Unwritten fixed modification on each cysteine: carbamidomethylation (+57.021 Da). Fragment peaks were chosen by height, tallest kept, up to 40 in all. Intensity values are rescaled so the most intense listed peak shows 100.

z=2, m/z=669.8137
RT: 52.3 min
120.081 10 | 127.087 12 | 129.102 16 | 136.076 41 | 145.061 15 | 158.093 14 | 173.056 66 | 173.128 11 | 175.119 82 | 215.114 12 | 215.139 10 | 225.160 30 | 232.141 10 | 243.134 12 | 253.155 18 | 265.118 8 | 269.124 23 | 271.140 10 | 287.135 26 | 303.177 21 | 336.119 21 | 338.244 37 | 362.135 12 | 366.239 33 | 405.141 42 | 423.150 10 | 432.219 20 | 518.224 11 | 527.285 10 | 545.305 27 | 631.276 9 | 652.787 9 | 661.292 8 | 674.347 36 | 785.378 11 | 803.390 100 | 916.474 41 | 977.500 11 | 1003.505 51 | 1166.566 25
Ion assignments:
175.119,y1
232.141,y2
303.177,y3
432.219,y4
545.305,y5
674.347,y6
803.390,y7
916.474,y8
1003.505,y9
1166.566,y10
173.056,b1
336.119,b2
423.150,b3
158.093,y1-NH3
215.114,y2-NH3
785.378,y7-H2O
405.141,b3-H2O
518.224,b4-H2O
145.061,a1
215.139,int(IE-CO)
243.134,int(IE)
136.076,imm Y
Putative peptide: [Carbamyl]-EYSIEEIEAGR
Estimated confidence: secure
Next best: -
Monoisotopic mass: 1337.6099 Da
Precursor mass error: +2.2 ppm
Bonds covered: 10 of 10
From protein: Dysferlin (DYSF, O75923)
Location: 1727-1737
Species: Homo sapiens
Precursor neutral mass: 1337.613 Da
Residues whose order the peaks leave open: none

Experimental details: The sample analysed here came from Homo sapiens. Sample conditions: clinical group: histologically normal; time: adult; material: monocytes; extract: basic reversed-phase peptide fractionation; method: basic reversed-phase fractionation, LTQ Orbitrap Elite; fraction: 11. The peptides result from digestion with trypsin. Peptide fragmentation: HCD.